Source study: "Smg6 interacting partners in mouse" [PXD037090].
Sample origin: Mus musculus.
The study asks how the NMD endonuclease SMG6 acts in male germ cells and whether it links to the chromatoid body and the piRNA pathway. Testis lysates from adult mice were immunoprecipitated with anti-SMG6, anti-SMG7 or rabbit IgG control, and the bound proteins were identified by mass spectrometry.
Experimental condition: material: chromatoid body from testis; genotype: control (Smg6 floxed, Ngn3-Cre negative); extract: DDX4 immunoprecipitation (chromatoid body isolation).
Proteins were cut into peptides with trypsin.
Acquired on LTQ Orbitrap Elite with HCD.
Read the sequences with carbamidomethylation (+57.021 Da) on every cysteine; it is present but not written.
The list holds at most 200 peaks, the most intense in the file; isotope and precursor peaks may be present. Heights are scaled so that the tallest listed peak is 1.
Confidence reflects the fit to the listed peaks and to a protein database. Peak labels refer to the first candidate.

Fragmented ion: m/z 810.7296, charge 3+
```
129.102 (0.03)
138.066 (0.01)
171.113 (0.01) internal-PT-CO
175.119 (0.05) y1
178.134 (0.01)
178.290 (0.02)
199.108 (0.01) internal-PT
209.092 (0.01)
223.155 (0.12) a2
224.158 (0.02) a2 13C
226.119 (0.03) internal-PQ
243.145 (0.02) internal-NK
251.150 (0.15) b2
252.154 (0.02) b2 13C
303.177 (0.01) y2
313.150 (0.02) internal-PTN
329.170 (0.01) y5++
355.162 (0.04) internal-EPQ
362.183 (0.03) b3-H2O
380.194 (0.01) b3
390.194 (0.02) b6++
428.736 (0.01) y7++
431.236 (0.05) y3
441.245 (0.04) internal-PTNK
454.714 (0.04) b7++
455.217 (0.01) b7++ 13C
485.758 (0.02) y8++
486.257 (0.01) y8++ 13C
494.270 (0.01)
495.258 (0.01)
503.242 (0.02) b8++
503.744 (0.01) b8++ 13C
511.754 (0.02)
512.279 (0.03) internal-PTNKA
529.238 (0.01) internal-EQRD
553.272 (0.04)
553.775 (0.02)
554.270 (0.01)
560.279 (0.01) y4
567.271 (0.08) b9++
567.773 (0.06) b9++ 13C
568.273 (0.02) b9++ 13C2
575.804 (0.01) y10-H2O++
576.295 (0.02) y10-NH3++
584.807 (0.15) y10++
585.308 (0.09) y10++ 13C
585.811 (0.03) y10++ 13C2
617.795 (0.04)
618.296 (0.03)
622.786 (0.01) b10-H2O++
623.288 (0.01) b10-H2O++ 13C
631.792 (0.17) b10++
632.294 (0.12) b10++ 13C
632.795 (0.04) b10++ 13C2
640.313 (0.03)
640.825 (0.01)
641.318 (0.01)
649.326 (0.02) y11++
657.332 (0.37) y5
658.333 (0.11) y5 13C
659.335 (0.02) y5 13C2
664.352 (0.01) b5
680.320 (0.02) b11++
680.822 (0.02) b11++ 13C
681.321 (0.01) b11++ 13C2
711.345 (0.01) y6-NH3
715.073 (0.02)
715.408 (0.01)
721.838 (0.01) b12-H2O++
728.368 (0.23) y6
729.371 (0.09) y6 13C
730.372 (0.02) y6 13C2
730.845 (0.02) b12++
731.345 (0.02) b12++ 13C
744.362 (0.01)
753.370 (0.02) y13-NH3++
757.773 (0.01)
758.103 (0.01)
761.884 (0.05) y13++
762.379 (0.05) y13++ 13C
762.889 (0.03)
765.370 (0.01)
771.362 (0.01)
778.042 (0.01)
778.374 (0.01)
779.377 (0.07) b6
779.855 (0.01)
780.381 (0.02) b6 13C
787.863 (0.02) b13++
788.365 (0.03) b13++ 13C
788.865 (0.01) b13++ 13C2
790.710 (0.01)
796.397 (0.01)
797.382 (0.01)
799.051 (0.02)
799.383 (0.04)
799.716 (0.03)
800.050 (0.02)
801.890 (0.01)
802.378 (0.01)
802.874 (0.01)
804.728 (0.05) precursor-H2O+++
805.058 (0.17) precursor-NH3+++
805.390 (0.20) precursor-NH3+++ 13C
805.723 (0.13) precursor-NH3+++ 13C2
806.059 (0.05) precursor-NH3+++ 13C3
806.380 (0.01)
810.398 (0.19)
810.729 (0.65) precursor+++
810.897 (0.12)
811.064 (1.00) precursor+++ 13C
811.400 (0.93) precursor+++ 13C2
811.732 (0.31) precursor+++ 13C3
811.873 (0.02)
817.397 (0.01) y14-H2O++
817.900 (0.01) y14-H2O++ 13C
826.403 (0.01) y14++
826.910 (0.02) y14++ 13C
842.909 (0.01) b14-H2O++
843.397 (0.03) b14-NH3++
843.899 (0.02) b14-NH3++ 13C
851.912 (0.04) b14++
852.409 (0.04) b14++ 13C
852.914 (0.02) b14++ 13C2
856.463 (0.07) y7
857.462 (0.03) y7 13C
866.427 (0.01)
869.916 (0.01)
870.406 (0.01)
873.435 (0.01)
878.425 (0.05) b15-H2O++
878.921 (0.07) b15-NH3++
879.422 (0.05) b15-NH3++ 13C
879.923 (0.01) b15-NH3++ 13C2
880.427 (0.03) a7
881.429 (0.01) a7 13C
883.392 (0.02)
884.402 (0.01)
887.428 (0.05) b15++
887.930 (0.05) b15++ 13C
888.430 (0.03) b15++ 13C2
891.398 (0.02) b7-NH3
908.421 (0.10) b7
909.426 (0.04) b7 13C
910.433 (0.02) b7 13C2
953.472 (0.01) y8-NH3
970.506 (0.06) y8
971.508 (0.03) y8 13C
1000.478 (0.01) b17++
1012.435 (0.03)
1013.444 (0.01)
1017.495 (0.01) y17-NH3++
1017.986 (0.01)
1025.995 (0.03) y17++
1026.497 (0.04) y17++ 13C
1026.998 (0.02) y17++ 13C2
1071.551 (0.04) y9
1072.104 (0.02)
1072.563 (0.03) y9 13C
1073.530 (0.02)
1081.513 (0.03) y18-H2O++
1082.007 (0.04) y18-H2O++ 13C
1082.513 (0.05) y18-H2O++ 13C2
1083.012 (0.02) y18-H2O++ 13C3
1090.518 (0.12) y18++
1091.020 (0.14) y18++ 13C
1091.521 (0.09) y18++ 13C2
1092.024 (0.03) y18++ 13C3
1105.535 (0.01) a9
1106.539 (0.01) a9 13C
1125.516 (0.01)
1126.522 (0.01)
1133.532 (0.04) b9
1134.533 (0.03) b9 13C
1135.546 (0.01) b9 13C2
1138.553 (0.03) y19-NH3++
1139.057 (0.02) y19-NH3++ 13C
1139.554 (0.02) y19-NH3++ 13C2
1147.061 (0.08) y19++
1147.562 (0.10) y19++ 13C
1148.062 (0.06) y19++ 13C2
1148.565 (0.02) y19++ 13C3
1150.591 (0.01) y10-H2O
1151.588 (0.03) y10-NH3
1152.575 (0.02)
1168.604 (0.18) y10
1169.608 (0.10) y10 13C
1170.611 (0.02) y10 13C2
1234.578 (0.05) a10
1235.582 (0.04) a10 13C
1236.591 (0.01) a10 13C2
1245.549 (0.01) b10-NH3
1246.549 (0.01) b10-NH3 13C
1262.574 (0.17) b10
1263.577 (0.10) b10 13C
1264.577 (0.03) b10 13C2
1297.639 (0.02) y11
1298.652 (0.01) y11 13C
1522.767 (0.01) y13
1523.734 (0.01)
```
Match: HLEQRDEPQEPTNKAPEQQR [99%]
Mods: none | Precursor error: -0.6 ppm | Matched intensity: 88% | Protein: Nucleoprotein TPR (Tpr, F6ZDS4) | Protein positions: 1694-1713 | Protein's organism: Mus musculus | Precursor neutral mass: 2429.167 Da